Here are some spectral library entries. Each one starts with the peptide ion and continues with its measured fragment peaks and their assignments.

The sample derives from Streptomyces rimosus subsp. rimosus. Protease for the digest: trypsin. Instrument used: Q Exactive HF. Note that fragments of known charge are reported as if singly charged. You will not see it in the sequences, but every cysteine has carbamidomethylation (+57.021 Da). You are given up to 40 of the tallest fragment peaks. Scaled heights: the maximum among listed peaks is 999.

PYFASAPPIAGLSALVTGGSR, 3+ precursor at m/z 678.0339
143.118: 82
175.119: 176 y1
183.150: 96
201.124: 90 int LS
229.118: 78
233.129: 142 a2
240.135: 114
261.124: 168 b2
272.165: 116
308.198: 90 int PPI
311.172: 100
329.185: 78 int AGLS
376.195: 398 y4
379.235: 125 int APPI
401.180: 83
408.193: 123 b3
436.257: 135 int PPIAG
477.243: 649 y5
479.231: 128 b4
548.253: 183 b5-H2O
576.311: 834 y6
618.366: 101
619.287: 369 b6-H2O
637.298: 551 b6
689.396: 724 y7
698.410: 80
734.352: 615 b7
760.433: 481 y8
831.405: 286 b8
847.464: 999 y9
916.494: 114 a9
944.490: 309 b9
960.554: 114 y10
1015.526: 314 b10
1017.571: 380 y11
1054.536: 81 b11-H2O
1072.549: 645 b11
1088.608: 298 y12
1254.657: 81 b13-H2O
1795.865: 100
Confidence in the match: very strong, 99%

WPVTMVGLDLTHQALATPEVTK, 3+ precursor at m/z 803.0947
169.134: 412 int PV-CO
170.061: 795
197.129: 227 int PV
227.103: 269 int PE
239.118: 243
248.161: 445 y2
256.146: 226 a2
270.182: 147 int VGL
272.173: 224
284.140: 248 b2
298.176: 334 int PVT
326.172: 209 int PEV
338.188: 256
347.230: 204 y3
383.209: 525 b3
427.221: 149 int TPEV
429.219: 235 int PVTM
528.288: 180 int PVTMV
573.327: 999 y5
597.830: 196 y11^2+
674.373: 325 y6
745.412: 375 y7
765.399: 165
836.431: 143
858.497: 363 y8
929.531: 649 y9
1039.568: 210
1057.592: 428 y10
1123.567: 176
1194.648: 377 y11
1206.653: 224
1295.703: 303 y12
1351.709: 158
1604.860: 551
1693.918: 782 y16
1792.985: 481 y17
1924.030: 343 y18
2025.074: 880 y19
2124.148: 334 y20
2221.198: 278 y21
Confidence in the match: very strong, 99%